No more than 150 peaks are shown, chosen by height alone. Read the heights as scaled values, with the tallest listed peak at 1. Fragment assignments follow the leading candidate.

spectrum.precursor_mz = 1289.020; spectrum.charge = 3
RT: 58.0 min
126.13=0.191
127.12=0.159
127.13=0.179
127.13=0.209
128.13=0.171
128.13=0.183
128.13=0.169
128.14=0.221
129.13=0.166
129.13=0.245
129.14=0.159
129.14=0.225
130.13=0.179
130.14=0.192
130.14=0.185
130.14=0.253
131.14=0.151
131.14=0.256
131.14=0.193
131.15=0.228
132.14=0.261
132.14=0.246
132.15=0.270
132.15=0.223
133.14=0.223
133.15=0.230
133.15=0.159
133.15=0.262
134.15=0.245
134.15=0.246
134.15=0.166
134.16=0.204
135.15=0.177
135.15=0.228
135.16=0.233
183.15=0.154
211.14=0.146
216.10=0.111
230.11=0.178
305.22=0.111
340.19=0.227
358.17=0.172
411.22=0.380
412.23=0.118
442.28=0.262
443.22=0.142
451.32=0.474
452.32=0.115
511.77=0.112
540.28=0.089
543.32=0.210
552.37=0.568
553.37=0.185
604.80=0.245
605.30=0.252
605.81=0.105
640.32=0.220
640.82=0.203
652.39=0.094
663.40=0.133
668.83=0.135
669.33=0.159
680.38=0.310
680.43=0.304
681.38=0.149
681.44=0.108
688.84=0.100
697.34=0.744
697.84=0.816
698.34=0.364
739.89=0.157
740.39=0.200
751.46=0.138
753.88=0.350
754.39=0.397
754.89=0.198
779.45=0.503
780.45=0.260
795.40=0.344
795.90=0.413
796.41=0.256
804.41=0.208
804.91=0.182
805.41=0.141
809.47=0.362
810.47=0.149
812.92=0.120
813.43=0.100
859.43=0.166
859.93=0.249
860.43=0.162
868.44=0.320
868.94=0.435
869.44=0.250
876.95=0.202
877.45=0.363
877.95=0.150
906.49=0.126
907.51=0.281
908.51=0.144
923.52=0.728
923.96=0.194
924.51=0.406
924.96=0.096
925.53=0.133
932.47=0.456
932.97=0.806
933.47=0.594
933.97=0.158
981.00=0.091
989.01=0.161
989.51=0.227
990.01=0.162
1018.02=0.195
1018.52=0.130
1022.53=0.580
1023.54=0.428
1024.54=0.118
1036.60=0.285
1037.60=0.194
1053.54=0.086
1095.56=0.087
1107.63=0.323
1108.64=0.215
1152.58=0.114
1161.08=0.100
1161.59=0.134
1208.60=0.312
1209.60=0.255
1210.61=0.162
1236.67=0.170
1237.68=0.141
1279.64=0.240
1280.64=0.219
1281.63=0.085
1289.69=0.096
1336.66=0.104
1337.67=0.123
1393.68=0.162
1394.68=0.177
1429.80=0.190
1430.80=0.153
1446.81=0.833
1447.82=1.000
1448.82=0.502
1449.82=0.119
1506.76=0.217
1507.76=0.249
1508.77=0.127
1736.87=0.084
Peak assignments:
- 451.32: y1+
- 552.37: y2+
- 680.43: y3+
- 809.47: y4+
- 923.52: y5+
- 1036.60: y6+
- 1107.63: y7+
- 1236.67: y8+
- 1446.81: y10+
- 442.28: b1+
- 543.32: b2+
- 680.38: b3+
- 779.45: b4+
- 907.51: b5+
- 1022.53: b6+
- 511.77: b6++
- 540.28: b7++
- 1208.60: b8+
- 604.80: b8++
- 1279.64: b9+
- 640.32: b9++
- 1336.66: b10+
- 668.83: b10++
- 1393.68: b11+
- 697.34: b11++
- 1506.76: b12+
- 753.88: b12++
- 804.41: b13++
- 868.44: b14++
- 932.47: b15++
- 989.01: b16++
- 663.40: y3-NH3+
- 906.49: y5-NH3+
- 1429.80: y10-NH3+
- 688.84: b11-NH3++
- 795.40: b13-H2O++
- 859.43: b14-H2O++
- 859.93: b14-NH3++
- 923.96: b15-NH3++
- 652.39: a3+
- 751.46: a4+
- 183.15: internal PL-CO
- 211.14: internal PL
- 216.10: internal TN
- 230.11: internal TQ
- 340.19: internal PLE
- 358.17: internal TQQ
- 411.22: internal PLEA
- 305.22: cleaved tag
- 126.13: reporter ion
- 127.12: reporter ion
- 127.13: reporter ion
- 127.13: reporter ion
- 128.13: reporter ion
- 128.13: reporter ion
- 128.13: reporter ion
- 128.14: reporter ion
- 129.13: reporter ion
- 129.13: reporter ion
- 129.14: reporter ion
- 129.14: reporter ion
- 130.13: reporter ion
- 130.14: reporter ion
- 130.14: reporter ion
- 130.14: reporter ion
- 131.14: reporter ion
- 131.14: reporter ion
- 131.14: reporter ion
- 131.15: reporter ion
- 132.14: reporter ion
- 132.14: reporter ion
- 132.15: reporter ion
- 132.15: reporter ion
- 133.14: reporter ion
- 133.15: reporter ion
- 133.15: reporter ion
- 133.15: reporter ion
- 134.15: reporter ion
- 134.15: reporter ion
- 134.15: reporter ion
- 134.16: reporter ion
- 135.15: reporter ion
- 135.15: reporter ion
- 135.16: reporter ion
- 412.23: internal PLEA M+1
- 452.32: y1+ M+1
- 553.37: y2+ M+1
- 605.30: b8++ M+1
- 605.81: b8++ M+2
- 640.82: b9++ M+1
- 669.33: b10++ M+1
- 681.38: b3+ M+1
- 681.44: y3+ M+1
- 697.84: b11++ M+1
- 698.34: b11++ M+2
- 754.39: b12++ M+1
- 754.89: b12++ M+2
- 780.45: b4+ M+1
- 795.90: b13-H2O++ M+1
- 796.41: b13-H2O++ M+2
- 804.91: b13++ M+1
- 805.41: b13++ M+2
- 810.47: y4+ M+1
- 860.43: b14-NH3++ M+1
- 868.94: b14++ M+1
- 869.44: b14++ M+2
- 908.51: b5+ M+1
- 924.51: y5+ M+1
- 932.97: b15++ M+1
- 933.47: b15++ M+2
- 933.97: b15++ M+3
- 989.51: b16++ M+1
- 990.01: b16++ M+2
- 1023.54: b6+ M+1
- 1024.54: b6+ M+2
- 1037.60: y6+ M+1
- 1108.64: y7+ M+1
- 1209.60: b8+ M+1
- 1210.61: b8+ M+2
- 1237.68: y8+ M+1
- 1280.64: b9+ M+1
- 1281.63: b9+ M+2
- 1337.67: b10+ M+1
- 1394.68: b11+ M+1
- 1430.80: y10-NH3+ M+1
- 1447.82: y10+ M+1
- 1448.82: y10+ M+2
- 1449.82: y10+ M+3
- 1507.76: b12+ M+1
- 1508.77: b12+ M+2
Best candidate: [+304.2071]-HTHVQDGEAGGITQQIGATNVPLEAINEQTK[+304.2071]
ID confidence: 99%
Mods: a TMTpro tag on the N-terminus and a TMTpro tag on K31 | Theoretical neutral mass: 3864.0263 Da | Matched intensity: 92% | Cleavages seen: 25 of 30 | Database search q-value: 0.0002 | Protein match: Eukaryotic translation initiation factor 5B (EIF5B, O60841) | Position in protein: 653-683 | Taxon: Homo sapiens | Observed mass: 3864.038 Da | Order not shown by the fragments: G17-V21, P22-L23

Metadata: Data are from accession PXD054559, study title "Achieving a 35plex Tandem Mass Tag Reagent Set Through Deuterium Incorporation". Species of origin: Homo sapiens. Sample conditions: material: cells. Cleaved with trypsin. Precursors were fragmented using HCD.